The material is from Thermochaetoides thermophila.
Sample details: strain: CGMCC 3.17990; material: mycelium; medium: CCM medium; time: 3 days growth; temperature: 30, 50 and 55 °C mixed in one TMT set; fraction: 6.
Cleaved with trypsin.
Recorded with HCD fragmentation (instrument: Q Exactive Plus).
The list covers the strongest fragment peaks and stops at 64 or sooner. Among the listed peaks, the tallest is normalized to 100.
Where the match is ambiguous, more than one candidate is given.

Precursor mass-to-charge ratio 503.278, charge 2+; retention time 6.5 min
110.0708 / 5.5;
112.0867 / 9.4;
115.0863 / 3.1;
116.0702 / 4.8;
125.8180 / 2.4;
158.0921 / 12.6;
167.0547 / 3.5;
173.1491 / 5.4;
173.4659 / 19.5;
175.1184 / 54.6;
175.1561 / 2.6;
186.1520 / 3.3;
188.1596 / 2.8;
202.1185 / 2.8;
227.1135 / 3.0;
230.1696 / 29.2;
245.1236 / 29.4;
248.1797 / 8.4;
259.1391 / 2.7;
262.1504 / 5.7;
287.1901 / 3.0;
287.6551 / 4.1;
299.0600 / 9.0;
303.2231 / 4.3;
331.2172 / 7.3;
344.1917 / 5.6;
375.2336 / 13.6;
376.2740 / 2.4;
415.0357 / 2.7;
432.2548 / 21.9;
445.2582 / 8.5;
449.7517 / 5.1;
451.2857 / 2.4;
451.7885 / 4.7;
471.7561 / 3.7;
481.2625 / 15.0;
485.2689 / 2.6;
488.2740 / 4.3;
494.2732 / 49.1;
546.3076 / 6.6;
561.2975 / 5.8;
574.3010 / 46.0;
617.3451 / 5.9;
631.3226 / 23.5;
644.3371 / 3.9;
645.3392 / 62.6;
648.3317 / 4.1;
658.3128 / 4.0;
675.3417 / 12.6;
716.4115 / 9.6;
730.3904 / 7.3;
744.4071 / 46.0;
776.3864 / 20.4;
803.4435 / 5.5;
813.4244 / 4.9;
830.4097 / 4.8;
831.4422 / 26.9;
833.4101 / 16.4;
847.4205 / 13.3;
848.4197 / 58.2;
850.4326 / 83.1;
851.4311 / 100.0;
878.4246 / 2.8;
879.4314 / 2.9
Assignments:
y1 +R 175.12
y2 +S 262.15
y4 +AV 432.25
y5 +E 561.30
y6 +N 675.34
b1 +[TMT6plex]-T 331.22
b2 +N 445.26
b3 +E 574.30
b4 +A 645.34
b5 +V 744.41
b6 +S 831.44
y1-NH3 158.09
y2-NH3 245.12
y3-NH3 344.19
y6-NH3 658.31
b6-H2O 813.42
a1 303.22
a3 546.31
a4 617.35
a5 716.41
a6 803.44
prec-H2O^2+ 494.27
Imm-R-NH3 112.09
cleaved tag 230.17
Peptide: [TMT6plex]-TNEAVSR (secure)
PTMs: a TMT 6/10/11-plex tag on the N-terminus
Chemical formula: C38[13C]4H73N12[15N]O15
Calculated monoisotopic mass: 1004.5454 Da
Explained intensity: 50%
Protein: Glutamate carboxypeptidase-like protein (CTHT_0040340, G0S9Y6)
Position in protein: 437-443
Species: Chaetomium thermophilum